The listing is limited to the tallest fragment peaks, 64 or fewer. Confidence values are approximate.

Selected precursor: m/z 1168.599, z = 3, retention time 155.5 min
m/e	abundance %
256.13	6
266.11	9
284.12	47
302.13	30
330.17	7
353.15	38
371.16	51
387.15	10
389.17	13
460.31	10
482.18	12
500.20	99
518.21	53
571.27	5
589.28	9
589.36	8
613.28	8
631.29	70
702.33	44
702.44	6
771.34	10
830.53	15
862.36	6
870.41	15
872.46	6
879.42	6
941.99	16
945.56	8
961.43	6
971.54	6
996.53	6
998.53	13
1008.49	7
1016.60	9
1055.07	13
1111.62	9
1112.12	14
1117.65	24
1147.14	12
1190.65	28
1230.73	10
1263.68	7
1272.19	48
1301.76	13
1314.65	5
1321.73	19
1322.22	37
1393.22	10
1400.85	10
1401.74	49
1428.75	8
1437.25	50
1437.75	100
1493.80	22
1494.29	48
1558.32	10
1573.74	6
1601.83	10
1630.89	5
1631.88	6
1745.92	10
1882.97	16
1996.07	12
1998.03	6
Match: (+42.01)-ASTSELAC(+57.02)VYSALILHDDDVAITADKIETLVK
P(correct): 99%
Molecular formula: C153H251N37O54S
Bond coverage: 24 of 31
From protein: Large ribosomal subunit protein P1 (NEMVEDRAFT_v1g186829, A7S837)
Species: Nematostella vectensis
Ions assigned:
| m/z | ion |
|---|---|
| 284.12 | b(3)-18 |
| 302.13 | b(3) |
| 330.17 | int. SEL |
| 371.16 | b(4)-18 |
| 389.17 | b(4) |
| 460.31 | y(4) |
| 500.20 | b(5)-18 |
| 518.21 | b(5) |
| 589.36 | y(5) |
| 613.28 | b(6)-18 |
| 631.29 | b(6) |
| 702.33 | b(7) |
| 702.44 | y(6) |
| 830.53 | y(7) |
| 862.36 | b(8) |
| 941.99 | y(17)^2 |
| 945.56 | y(8) |
| 961.43 | b(9) |
| 998.53 | y(18)^2 |
| 1016.60 | y(9) |
| 1055.07 | y(19)^2 |
| 1111.62 | y(20)^2 |
| 1112.12 | y(20)^2 isotope |
| 1117.65 | y(10) |
| 1147.14 | y(21)^2 |
| 1190.65 | y(22)^2 |
| 1230.73 | y(11) |
| 1263.68 | y(23)-17^2 |
| 1272.19 | y(23)^2 |
| 1301.76 | y(12) |
| 1321.73 | y(24)^2 |
| 1322.22 | y(24)^2 isotope |
| 1393.22 | y(25)-17^2 |
| 1401.74 | y(25)^2 |
| 1428.75 | y(26)-17^2 |
| 1437.25 | y(26)^2 |
| 1437.75 | y(26)^2 isotope |
| 1493.80 | y(27)^2 |
| 1494.29 | y(27)^2 isotope |
| 1558.32 | y(28)^2 |
| 1601.83 | y(29)^2 |
| 1630.89 | y(15) |
| 1745.92 | y(16) |
| 1882.97 | y(17) |
| 1996.07 | y(18) |

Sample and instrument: Sample origin: Nematostella vectensis. The digesting enzyme was trypsin. Instrument: Q Exactive; fragmentation: HCD.